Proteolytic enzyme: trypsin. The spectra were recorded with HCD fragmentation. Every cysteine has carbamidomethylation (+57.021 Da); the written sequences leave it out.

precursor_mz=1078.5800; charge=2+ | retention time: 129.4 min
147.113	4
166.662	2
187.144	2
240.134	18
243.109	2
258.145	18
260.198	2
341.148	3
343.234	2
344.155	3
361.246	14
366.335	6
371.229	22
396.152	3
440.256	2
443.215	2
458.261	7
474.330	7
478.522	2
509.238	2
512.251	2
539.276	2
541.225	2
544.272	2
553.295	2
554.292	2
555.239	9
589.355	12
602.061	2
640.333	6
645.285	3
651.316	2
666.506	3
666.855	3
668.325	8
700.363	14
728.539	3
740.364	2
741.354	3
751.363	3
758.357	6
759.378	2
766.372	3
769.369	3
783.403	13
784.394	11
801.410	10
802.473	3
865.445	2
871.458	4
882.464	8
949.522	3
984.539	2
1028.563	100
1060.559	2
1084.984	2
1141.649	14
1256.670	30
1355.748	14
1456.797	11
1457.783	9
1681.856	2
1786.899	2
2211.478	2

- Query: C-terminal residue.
  K, lysine.

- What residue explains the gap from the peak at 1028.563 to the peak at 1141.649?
  The two peaks differ by 113.086; this matches leucine or isoleucine (L/I), residue mass 113.084.

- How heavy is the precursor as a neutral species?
  The calculation (m/z − 1.00728) × 2 returns 2155.145 Da.

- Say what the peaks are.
    147.113 y(1) +K
  260.198 y(2) +L
  361.246 y(3) +T
  474.330 y(4) +I
  589.355 y(5) +D
  802.473 y(7) +NV
  1028.563 y(9) +PE
  1141.649 y(10) +I
  1256.670 y(11) +D
  1355.748 y(12) +V
  1456.797 y(13) +T
  258.145 b(2) +[Carbamyl]-TI
  371.229 b(3) +L
  458.261 b(4) +S
  700.363 b(6) +NQ
  801.410 b(7) +T
  1681.856 y(15)-NH3
  240.134 b(2)-H2O
  440.256 b(4)-H2O
  554.292 b(5)-H2O
  783.403 b(7)-H2O
  784.394 b(7)-NH3
  882.464 b(8)-H2O
  343.234 a(3)
  243.109 int(NQ)
  341.148 int(PEN)
  344.155 int(NQT)
  555.239 int(PENVD)
  668.325 int(PENVDI)

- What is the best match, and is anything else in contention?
  [Carbamyl]-TILSNQTVDIPENVDITLK (prob. 99%)